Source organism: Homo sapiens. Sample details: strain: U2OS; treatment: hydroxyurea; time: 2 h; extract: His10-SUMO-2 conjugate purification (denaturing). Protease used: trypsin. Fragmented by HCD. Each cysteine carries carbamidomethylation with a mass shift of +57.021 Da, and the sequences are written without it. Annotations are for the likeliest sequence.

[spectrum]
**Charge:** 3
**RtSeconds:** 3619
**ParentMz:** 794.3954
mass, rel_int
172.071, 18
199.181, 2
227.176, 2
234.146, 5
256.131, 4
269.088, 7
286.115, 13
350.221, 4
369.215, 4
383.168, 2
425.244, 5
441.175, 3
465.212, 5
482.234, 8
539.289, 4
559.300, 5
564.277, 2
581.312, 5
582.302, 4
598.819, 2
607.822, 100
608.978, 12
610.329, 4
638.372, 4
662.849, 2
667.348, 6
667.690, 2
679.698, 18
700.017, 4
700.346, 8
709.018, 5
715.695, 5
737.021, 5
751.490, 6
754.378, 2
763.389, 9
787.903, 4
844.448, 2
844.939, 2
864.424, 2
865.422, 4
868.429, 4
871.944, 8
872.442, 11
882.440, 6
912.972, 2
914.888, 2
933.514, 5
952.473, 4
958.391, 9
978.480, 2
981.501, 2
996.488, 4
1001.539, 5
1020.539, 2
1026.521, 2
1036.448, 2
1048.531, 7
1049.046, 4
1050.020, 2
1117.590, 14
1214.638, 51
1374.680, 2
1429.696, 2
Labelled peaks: 234.15 y2 +SK; 763.39 y7; 933.51 y9 +GL; 1020.54 y10 +S; 1117.59 y11 +P; 559.30 y11^2; 1214.64 y12 +P; 607.82 y12^2; 1048.53 y20^2; 172.07 b1 +[+43.0058]-Q; 286.12 b2 +N; 383.17 b3 +P; 482.23 b4 +V; 581.31 b5 +V; 598.82 y12-H2O^2; 662.85 y13-H2O^2; 269.09 b2-NH3; 465.21 b4-NH3; 564.28 b5-NH3
Best candidate: [+43.0058]-QNPVVEQNSQPPSGLSSNQLSK
Confidence: 99%
Monoisotopic mass: 2380.1619 Da
Precursor mass error: +1.0 ppm
Share of listed intensity explained: 56%
Cleavages seen: 11 of 21
Source protein: Transcription intermediary factor 1-alpha (TRIM24, O15164)
Organism: Homo sapiens
Observed mass: 2380.164 Da